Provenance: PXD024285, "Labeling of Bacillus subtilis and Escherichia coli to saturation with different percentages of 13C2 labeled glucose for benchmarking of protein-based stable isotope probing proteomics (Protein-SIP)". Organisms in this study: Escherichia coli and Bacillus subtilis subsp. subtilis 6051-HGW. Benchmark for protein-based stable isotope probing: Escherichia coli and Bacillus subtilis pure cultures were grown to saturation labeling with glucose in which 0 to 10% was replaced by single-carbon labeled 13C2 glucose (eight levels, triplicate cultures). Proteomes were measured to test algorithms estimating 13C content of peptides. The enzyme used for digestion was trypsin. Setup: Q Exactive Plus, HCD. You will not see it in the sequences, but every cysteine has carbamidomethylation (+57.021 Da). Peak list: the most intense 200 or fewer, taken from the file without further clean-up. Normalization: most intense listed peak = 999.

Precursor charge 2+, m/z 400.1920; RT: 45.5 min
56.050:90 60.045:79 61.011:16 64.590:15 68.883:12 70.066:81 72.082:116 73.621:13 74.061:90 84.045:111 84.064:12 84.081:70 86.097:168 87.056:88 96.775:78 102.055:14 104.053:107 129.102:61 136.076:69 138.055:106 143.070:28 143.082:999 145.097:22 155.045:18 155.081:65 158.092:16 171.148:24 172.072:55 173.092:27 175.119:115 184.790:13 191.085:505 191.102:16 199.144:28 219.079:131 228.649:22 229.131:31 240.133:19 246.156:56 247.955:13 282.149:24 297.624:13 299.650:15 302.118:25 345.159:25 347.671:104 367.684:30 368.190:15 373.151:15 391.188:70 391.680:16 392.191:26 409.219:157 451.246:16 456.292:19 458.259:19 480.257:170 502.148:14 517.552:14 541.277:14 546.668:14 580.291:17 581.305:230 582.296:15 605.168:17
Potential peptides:
1. SMTAYAR	very high
Mass error: +0.0 ppm
Species: Escherichia coli
Stretches of unproven order: S1-M2
Ion assignments: a2 191.085, y5 581.305, y4 480.257, y3 409.219, b2 219.079, y1 175.119, Imm-M 104.053, y6-18^2+ 347.671, Imm-T 74.061, a1 60.045, prec-18^2+ 391.188, Imm-Y 136.076, internal-TA-18 155.081, y2 246.156, y2-17 229.131, internal-TA 173.092, b3-18 302.118, y5-18^2+ 282.149, internal-TA-28 145.097, prec-17^2+ 391.680, y1-17 158.092, b4-18 373.151